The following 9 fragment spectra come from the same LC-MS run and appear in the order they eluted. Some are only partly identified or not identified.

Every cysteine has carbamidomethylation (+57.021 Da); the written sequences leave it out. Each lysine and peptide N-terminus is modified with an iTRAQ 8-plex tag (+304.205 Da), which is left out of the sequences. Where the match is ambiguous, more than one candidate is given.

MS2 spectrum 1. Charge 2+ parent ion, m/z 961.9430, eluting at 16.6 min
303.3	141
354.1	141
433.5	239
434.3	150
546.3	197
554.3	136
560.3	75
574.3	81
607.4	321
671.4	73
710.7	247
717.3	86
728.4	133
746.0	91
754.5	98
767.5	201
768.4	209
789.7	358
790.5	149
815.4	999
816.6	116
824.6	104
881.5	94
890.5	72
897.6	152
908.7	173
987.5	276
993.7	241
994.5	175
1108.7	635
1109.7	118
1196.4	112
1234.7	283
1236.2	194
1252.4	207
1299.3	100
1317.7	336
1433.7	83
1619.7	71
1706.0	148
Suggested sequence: EGDCGLGDSGPPGTSGR, probability 0.99
Protein: Carboxypeptidase D (Cpd, Q9JHW1)
Fragment matches: 434.3 b1, 574.3 y6, 671.4 y7, 728.4 y8, 815.4 y9, 816.6 y9 isotope, 987.5 y11, 1108.7 b8, 1109.7 b8 isotope, 1234.7 b10-H2O, 1317.7 y14

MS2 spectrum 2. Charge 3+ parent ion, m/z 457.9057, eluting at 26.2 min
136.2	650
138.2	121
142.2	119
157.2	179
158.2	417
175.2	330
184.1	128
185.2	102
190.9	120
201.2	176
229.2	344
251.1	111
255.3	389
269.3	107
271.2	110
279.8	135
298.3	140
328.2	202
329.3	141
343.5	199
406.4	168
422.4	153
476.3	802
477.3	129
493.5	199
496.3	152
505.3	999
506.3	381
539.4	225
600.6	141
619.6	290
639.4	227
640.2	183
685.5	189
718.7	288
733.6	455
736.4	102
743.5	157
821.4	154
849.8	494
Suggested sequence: no peptide assigned

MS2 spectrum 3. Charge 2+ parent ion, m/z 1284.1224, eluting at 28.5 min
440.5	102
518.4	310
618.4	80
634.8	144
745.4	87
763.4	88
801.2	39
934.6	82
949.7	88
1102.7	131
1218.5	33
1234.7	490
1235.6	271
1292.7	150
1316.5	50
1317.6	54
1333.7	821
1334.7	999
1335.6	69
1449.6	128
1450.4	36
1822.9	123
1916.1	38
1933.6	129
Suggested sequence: LQAQTSEGDPGTEGEEGTTTVR, probability 0.90
Protein: RNA methyltransferase (Mepce, G3V656)
Fragment matches: 518.4 a2, 745.4 b4, 763.4 y7, 949.7 y9, 1102.7 b8-NH3, 1218.5 y12-H2O, 1234.7 b9, 1235.6 b9 isotope, 1316.5 y13-NH3, 1333.7 y13, 1822.9 y18, 1916.1 b16-H2O, 1933.6 b16 or y19-NH3

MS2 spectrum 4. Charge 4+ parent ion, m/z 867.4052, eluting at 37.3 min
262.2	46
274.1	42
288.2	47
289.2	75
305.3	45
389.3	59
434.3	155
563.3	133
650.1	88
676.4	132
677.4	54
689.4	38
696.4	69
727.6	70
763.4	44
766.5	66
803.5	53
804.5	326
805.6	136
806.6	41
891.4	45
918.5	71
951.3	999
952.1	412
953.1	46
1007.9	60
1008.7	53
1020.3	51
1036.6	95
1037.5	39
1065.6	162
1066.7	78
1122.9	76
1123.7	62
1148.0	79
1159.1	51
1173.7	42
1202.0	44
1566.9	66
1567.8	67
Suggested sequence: EELQNM[+15.9949]SADDLPDSASQAAHPQDSALSYR, probability 0.90
Protein: GTPase activating protein and VPS9 domains 1 (Gapvd1, A0A8I5Y674)
Fragment matches: 305.3 y5++, 434.3 b1, 563.3 b2, 676.4 b3, 677.4 b3 isotope, 696.4 y6, 804.5 b4, 805.6 b4 isotope, 918.5 b5, 951.3 y18++, 1036.6 y9, 1037.5 y9 isotope, 1065.6 b6, 1066.7 b6 isotope, 1173.7 y10, 1566.9 b11, 1567.8 b11 isotope

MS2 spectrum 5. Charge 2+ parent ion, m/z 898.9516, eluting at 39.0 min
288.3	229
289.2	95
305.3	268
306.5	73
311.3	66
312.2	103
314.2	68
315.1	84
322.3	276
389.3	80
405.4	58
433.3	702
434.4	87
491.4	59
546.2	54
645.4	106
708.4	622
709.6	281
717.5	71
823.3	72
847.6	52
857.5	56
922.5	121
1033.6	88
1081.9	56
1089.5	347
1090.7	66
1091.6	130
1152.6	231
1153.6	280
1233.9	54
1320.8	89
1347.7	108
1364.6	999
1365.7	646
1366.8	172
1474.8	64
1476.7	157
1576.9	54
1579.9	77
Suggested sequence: QPDTEVDGFSELR, probability 0.99
Protein: Poly [ADP-ribose] polymerase 1 (Parp1, P27008)
Fragment matches: 288.3 y2, 405.4 a1, 433.3 b1, 434.4 b1 isotope, 645.4 b3, 708.4 y6, 823.3 y7, 847.6 a5, 857.5 b5-H2O, 922.5 y8, 1033.6 y9-H2O, 1089.5 b7, 1090.7 b7 isotope, 1152.6 y10, 1364.6 y12, 1365.7 y12 isotope

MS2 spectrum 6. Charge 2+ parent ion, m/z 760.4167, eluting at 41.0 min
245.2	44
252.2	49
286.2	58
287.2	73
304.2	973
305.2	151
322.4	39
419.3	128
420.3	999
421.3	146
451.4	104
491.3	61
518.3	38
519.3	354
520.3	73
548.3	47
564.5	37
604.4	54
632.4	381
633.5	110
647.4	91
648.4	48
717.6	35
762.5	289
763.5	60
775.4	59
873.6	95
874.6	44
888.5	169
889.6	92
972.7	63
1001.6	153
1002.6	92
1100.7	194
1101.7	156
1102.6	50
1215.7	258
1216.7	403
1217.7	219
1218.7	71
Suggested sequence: DVLLQVEDER, probability 0.99
Protein: Myosin-9 (Myh9, Q62812)
Fragment matches: 286.2 y2-H2O, 287.2 y2-NH3, 304.2 y2, 419.3 y3, 420.3 b1, 421.3 b1 isotope, 491.3 a2, 519.3 b2, 520.3 b2 isotope, 548.3 y4, 604.4 a3, 632.4 b3, 633.5 b3 isotope, 647.4 y5, 648.4 y5 isotope, 717.6 a4, 775.4 y6, 873.6 b5, 874.6 b5 isotope, 888.5 y7, 889.6 y7 isotope, 972.7 b6, 1001.6 y8, 1002.6 y8 isotope, 1100.7 y9, 1216.7 b8, 1217.7 b8 isotope

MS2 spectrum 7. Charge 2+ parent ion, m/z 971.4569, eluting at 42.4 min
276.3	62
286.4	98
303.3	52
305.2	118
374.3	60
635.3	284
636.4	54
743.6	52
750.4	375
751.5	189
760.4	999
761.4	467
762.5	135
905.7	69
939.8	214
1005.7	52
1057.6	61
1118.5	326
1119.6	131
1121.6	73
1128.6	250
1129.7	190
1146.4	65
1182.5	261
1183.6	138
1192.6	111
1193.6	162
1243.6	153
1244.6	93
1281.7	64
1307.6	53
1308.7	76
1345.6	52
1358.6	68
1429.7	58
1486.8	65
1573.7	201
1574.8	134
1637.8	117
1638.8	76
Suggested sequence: SQDDAM[+15.9949]VDYFFQR, probability 0.90
Protein: Pumilio homolog 1 (Pum1, A6ISP6)
Fragment matches: 303.3 y2, 635.3 b3, 636.4 b3 isotope, 750.4 b4, 751.5 b4 isotope, 760.4 y5, 761.4 y5 isotope, 1121.6 y8, 1182.5 b8, 1183.6 b8 isotope, 1192.6 y9, 1307.6 y10, 1345.6 b9

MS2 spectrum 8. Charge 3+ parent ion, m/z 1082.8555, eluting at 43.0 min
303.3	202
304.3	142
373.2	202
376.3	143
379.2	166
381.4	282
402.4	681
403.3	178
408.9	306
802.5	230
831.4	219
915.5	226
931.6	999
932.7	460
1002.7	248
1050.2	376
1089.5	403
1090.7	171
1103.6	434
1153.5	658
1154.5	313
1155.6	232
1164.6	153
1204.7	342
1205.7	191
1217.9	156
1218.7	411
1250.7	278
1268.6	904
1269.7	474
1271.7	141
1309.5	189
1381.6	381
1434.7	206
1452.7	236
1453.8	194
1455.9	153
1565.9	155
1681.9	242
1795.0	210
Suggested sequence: RLLEDGDDFSLNDALDSSNSM[+15.9949]QTVQR, probability 0.99
Protein: Keratin, type I cytoskeletal 18 (Krt18, Q5BJY9)
Fragment matches: 303.3 y2, 402.4 y3, 403.3 y3 isotope, 408.9 b4++, 931.6 b5, 932.7 b5 isotope, 1103.6 b7, 1153.5 y10, 1154.5 y10 isotope, 1218.7 b8, 1250.7 y11-H2O, 1268.6 y11, 1269.7 y11 isotope, 1271.7 y23-H2O++, 1381.6 y12, 1434.7 b10-H2O or y13-H2O, 1452.7 y13 or b10, 1565.9 b11, 1681.9 y15, 1795.0 b13 or y16

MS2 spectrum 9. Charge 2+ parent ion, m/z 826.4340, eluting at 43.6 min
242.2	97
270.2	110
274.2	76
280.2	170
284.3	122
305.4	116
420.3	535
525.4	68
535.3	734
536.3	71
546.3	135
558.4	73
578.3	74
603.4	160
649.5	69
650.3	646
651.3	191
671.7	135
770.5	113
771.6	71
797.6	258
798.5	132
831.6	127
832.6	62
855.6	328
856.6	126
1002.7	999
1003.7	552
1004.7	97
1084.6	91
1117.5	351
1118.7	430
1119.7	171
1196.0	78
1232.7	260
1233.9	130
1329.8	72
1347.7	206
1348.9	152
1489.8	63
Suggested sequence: DDDFPSLQAIAR, probability 0.99
Protein: RING-type E3 ubiquitin transferase (Zfp598, D3ZR64)
Fragment matches: 420.3 b1, 535.3 b2, 536.3 b2 isotope, 558.4 y5, 650.3 b3, 651.3 b3 isotope, 671.7 y6, 797.6 b4, 798.5 b4 isotope, 855.6 y8, 856.6 y8 isotope, 1002.7 y9, 1003.7 y9 isotope, 1117.5 y10, 1232.7 y11, 1233.9 y11 isotope

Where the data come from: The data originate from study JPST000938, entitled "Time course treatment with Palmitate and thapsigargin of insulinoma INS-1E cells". Origin (species): Rattus rattus. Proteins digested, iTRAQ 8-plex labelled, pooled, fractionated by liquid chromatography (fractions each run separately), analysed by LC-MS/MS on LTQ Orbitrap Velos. Proteins were cut into peptides with trypsin. Instrument used: LTQ Orbitrap Velos. Fragmentation used: CID. Fragment tolerance: 0.5 m/z.